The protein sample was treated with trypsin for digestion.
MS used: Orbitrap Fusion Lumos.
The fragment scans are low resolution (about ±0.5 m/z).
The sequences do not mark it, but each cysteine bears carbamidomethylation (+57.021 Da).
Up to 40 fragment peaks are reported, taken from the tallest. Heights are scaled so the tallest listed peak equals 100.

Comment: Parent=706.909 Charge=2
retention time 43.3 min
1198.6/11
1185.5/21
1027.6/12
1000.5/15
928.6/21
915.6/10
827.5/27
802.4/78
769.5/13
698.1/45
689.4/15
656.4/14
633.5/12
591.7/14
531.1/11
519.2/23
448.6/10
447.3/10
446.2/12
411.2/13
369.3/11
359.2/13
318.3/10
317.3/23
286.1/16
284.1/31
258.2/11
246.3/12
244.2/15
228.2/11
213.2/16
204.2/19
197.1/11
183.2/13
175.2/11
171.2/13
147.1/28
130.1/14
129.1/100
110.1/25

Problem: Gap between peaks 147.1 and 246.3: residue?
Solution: The interval measures 99.2 and matches valine (V), residue mass 99.1.

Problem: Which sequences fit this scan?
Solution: KVGTVTPNVAEAVK, probability 99%

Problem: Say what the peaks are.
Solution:
129.1 → y1-H2O
147.1 → y1
228.2 → b2
246.3 → y2
317.3 → y3
369.3 → b4-NH3
446.2 → y4
698.1 → precursor-H2O++
769.5 → a8
827.5 → y8
928.6 → y9
1027.6 → y10